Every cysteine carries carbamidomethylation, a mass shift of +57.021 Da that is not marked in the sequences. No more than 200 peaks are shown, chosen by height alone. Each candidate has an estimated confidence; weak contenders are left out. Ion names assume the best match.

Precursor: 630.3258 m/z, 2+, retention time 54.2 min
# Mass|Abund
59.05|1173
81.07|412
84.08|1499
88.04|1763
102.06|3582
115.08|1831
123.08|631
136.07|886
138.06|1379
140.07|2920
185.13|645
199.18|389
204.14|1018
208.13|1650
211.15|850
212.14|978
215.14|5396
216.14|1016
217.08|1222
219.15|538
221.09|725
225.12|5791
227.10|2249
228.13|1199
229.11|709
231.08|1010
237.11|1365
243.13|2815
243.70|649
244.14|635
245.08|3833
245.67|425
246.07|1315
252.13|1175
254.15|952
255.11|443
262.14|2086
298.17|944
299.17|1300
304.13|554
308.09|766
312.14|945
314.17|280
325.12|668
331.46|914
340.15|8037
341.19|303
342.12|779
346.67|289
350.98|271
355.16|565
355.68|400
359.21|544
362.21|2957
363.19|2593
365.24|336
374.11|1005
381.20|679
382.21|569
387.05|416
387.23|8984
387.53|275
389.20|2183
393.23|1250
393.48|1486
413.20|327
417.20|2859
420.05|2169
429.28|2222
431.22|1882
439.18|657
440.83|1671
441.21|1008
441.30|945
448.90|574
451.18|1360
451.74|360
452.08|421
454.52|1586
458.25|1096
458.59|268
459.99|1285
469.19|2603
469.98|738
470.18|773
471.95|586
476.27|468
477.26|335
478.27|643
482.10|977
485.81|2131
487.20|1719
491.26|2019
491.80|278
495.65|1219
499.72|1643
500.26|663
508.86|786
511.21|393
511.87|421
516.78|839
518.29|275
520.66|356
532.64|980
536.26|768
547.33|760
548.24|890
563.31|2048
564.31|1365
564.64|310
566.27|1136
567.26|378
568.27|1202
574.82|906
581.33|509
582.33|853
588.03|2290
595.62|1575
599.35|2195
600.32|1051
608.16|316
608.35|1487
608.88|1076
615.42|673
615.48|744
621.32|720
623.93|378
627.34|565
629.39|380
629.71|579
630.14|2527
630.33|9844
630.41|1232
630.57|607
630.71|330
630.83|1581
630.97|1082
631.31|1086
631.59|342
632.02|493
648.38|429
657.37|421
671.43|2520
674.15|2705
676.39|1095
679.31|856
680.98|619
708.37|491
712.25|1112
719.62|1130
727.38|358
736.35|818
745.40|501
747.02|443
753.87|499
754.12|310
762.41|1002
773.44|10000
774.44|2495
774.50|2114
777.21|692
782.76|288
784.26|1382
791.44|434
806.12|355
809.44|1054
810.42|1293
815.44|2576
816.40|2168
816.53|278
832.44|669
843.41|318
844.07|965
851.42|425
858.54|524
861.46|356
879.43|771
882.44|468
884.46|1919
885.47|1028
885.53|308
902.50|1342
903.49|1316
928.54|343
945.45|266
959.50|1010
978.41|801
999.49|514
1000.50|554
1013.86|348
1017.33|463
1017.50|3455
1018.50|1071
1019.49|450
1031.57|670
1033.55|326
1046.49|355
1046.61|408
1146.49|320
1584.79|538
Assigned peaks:
262.14 y2
363.19 y3
476.27 y4
563.31 y5
676.39 y6
773.44 y7
387.23 y7 2+
902.50 y8
451.74 y8 2+
1017.50 y9
243.13 b2
487.20 b4
458.25 y4-H2O
884.46 y8-H2O
999.49 y9-H2O
1000.50 y9-NH3
500.26 y9-H2O 2+
225.12 b2-H2O
340.15 b3-H2O
469.19 b4-H2O
879.43 b8-H2O
102.06 a1
215.14 a2
621.32 p-H2O 2+
627.34 internal PLSLTD
84.08 imm. K-NH3
216.14 a2 isotope
244.14 b2 isotope
564.31 y5 isotope
774.44 y7 isotope
885.47 y8-H2O isotope
903.49 y8 isotope
1018.50 y9 isotope
Proposed peptides:
  ELDEPLSLTDK: 99%
Elemental formula: C54H90N12O22; Share of listed intensity explained: 32%; Bond coverage: 8 of 10; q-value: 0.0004

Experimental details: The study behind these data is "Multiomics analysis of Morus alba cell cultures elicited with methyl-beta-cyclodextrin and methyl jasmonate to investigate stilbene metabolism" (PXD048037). The sample analysed here came from Morus alba. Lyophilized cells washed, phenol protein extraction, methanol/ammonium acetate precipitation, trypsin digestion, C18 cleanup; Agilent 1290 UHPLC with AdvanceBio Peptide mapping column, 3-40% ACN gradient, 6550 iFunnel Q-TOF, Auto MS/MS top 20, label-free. Experimental condition: material: suspension culture cells; extract: total protein, phenol extraction, tryptic digest. Proteins were subjected to digestion with trypsin. Measured on 6550 iFunnel Q-TOF LC/MS (CID).